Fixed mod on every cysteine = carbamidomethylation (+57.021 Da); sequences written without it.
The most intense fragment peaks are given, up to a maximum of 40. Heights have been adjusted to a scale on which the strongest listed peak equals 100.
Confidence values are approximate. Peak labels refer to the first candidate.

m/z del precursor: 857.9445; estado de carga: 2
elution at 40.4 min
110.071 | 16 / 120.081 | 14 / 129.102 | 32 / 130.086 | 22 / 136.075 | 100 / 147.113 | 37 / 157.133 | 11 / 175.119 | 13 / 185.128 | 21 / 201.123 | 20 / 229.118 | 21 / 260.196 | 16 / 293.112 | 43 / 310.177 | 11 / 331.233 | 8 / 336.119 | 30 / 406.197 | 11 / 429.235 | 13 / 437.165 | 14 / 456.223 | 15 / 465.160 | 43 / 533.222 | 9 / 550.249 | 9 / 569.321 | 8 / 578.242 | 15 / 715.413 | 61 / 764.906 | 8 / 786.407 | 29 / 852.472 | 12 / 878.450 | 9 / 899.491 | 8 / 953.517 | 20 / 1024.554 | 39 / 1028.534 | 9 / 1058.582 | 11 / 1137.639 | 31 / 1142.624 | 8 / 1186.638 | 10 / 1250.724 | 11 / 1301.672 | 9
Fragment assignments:
147.11 → y1 +K
260.20 → y2 +L
331.23 → y3 +A
715.41 → y6 +PTW
852.47 → y7 +H
953.52 → y8 +T
1024.55 → y9 +A
1137.64 → y10 +L
569.32 → y10 2+
1250.72 → y11 +I
336.12 → b3 +GDY
465.16 → b4 +E
578.24 → b5 +I
129.10 → y1-H2O
130.09 → y1-NH3
437.17 → a4
550.25 → a5
157.13 → int(LA-CO)
185.13 → int(LA)
293.11 → int(YE)
406.20 → int(YEI)
456.22 → int(PTWA)
110.07 → immonium H
136.08 → immonium Y
Possible identities:
#1 GDYEILATHPTWALK - secure
PTMs: none | Molecular formula: C80H119N19O23 | Explained intensity: 76% | Stretches of unproven order: G1-Y3, P10-W12

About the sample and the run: Species: Homo sapiens. Sample details: run type: fraction series; strain: HCCLM3; material: cells; health: hepatocellular carcinoma; method: Q Exactive, data-dependent LC-MS/MS. Peptides were fragmented with HCD.